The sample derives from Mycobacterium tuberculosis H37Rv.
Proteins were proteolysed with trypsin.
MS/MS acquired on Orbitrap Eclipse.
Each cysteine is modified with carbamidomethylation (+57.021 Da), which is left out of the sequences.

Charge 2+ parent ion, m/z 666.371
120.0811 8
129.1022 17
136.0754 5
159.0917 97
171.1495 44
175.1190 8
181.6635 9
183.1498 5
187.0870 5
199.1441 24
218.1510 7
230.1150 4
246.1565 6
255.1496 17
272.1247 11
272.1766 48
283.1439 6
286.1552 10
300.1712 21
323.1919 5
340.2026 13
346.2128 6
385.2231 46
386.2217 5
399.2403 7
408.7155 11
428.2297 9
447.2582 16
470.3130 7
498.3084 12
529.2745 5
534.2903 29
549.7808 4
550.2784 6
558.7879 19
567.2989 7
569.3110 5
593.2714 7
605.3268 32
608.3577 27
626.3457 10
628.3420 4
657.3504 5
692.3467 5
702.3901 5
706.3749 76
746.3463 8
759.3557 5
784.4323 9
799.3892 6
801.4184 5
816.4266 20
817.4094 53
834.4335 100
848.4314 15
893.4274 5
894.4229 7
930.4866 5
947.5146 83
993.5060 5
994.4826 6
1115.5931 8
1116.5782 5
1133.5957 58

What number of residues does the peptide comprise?
12 amino acid residues.

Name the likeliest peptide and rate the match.
VVWLQTASTQAK - 99%

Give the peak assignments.
834.4335: y8, 159.0917: imm. W, 947.5146: y9, 706.3749: y7, 1133.5957: y10, 817.4094: y8-NH3, 272.1766: internal WL-CO, 385.2231: b3, 171.1495: a2, 605.3268: y6, 534.2903: y5, 608.3577: b5-H2O, 199.1441: b2, 300.1712: internal WL, 816.4266: y8-H2O, 558.7879: y10-NH3++, 129.1022: y1-H2O, 447.2582: y4, 498.3084: b4, 408.7155: y8-H2O++, 286.1552: internal VW, 428.2297: internal WLQ, 1115.5931: y10-H2O, 218.1510: y2, 399.2403: internal VWL, 470.3130: a4, 567.2989: y10++, 346.2128: y3, 1116.5782: y10-NH3, 930.4866: y9-NH3, 529.2745: internal WLQT, 230.1150: internal QT

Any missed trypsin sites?
No.

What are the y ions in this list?
y2, y3, y4, y5, y6, y7, y8, y9 and y10.

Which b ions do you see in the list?
b2, b3 and b4.